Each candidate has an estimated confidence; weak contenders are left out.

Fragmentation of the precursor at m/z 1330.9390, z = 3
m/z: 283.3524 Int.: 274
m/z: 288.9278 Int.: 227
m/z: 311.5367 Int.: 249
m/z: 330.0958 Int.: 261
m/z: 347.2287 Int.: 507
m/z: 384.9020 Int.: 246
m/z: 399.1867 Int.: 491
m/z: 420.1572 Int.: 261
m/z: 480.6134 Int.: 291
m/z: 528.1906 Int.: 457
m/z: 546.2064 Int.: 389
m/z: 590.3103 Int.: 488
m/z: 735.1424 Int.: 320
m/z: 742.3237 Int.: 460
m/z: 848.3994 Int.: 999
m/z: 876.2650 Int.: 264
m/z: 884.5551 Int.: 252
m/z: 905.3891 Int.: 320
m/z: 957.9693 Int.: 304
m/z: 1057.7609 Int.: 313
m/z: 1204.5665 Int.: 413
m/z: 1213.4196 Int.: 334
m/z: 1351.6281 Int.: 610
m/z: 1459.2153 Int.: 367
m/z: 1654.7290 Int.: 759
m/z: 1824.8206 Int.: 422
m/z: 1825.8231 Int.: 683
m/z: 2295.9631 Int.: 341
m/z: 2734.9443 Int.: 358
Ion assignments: 347.2287 [y(3)], 399.1867 [int DPSV], 528.1906 [b(5)-H2O], 546.2064 [b(5)], 590.3103 [y(5)], 742.3237 [b(7)-H2O], 848.3994 [y(7)], 905.3891 [b(8)-H2O], 1204.5665 [y(10)], 1351.6281 [y(11)], 1654.7290 [y(14)], 1824.8206 [y(16)], 1825.8231 [y(16) iso1]
Match: DDDSLLTYLC(+57.02)SDPSVDVSAIGIGDMFDQIEENESLK
Chance of being right: 60%
Other possibilities: something unlisted - 40%
Measured neutral mass: 3989.795 Da

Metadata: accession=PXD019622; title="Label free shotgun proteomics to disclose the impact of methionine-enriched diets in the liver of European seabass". Sample source (organism): Dicentrarchus labrax. Sample conditions: material: liver; time: 85 days of feeding. The protease here was trypsin. Run on Q Exactive.